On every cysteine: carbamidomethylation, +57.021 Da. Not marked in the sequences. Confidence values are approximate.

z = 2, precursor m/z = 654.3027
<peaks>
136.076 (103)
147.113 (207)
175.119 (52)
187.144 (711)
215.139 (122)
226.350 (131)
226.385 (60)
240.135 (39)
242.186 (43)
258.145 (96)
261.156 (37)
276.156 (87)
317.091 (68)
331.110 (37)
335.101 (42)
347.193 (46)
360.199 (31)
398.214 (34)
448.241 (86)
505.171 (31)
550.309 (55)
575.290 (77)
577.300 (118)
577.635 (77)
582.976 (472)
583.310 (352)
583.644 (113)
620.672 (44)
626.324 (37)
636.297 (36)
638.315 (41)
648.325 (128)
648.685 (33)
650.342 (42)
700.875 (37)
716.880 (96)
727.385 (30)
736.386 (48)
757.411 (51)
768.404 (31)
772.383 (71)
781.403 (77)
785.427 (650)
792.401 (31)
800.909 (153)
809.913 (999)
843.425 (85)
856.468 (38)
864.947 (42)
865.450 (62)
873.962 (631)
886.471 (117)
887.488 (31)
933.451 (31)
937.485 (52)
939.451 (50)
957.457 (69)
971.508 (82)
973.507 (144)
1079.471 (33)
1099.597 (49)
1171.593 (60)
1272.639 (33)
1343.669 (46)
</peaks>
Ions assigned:
- 175.119: y1+
- 360.199: y3+
- 575.290: y5+
- 785.427: y7+
- 886.471: y8+
- 973.507: y9+
- 335.101: b3+
- 768.404: y7-NH3+
- 317.091: b3-H2O+
- 505.171: b5-H2O+
ID: SSCSTPLSQANR (99%)
Error: -2.1 ppm | Bonds covered: 6 of 11 | From protein: Eukaryotic translation initiation factor 4E transporter (EIF4ENIF1, Q9NRA8) | Position in protein: 765-776 | Taxon: Homo sapiens | Measured neutral mass: 1306.591 Da | Order not shown by the fragments: S1-C3, P6-L7, S8-Q9, A10-N11

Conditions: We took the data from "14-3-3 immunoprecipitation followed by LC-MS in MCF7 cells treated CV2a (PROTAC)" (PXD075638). The analysed material came from Homo sapiens. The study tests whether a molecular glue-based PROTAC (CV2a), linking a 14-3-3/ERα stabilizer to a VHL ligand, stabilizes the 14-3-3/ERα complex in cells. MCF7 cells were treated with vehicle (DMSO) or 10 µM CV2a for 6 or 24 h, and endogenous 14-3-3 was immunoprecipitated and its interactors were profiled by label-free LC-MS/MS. Conditions of this sample: strain: MCF7; material: cells; extract: pan-14-3-3 immunoprecipitation. Digestion protease: trypsin. Fragment spectra were generated by HCD and measured on Orbitrap Exploris 480.